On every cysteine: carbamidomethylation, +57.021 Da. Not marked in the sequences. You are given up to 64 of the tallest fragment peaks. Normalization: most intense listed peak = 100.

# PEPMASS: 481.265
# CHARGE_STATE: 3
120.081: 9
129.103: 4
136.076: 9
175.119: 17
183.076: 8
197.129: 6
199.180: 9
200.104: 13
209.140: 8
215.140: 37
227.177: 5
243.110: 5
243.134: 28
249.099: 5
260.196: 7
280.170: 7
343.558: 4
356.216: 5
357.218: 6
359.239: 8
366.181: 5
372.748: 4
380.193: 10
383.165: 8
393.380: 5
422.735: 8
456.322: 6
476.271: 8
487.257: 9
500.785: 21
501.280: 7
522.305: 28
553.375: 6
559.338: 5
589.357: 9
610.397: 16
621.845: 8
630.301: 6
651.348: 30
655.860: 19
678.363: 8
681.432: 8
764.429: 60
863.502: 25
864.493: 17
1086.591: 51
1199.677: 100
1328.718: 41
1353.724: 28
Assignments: 136.076 imm(Y), 175.119 y1, 183.076 b2-NH3, 200.104 b2, 359.239 y3, 366.181 internal-EHV, 380.193 internal-LEH, 500.785 y8^2, 522.305 y4, 621.845 y10^2, 651.348 y5, 678.363 b6, 764.429 y6, 863.502 y7, 1353.724 y11-NH3
Proposed sequence: AQLEHVLEYALR - confident
Formula: C65H104N18O19; Theoretical neutral mass: 1440.7725 Da; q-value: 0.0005; Source protein: Diphthine--ammonia ligase (LOC113496068, A0A7E5VRQ0); Protein positions: 671-682

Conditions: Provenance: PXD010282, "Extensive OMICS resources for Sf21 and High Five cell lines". Organisms in this study: Spodoptera frugiperda and Trichoplusia ni. Sample details: strain: High Five; material: cells; extract: tryptic peptides, high pH reversed-phase prefractionated; method: MaxQuant Andromeda peak list, HCD FTMS. For digestion, trypsin was used. Note that fragments of known charge are reported as if singly charged.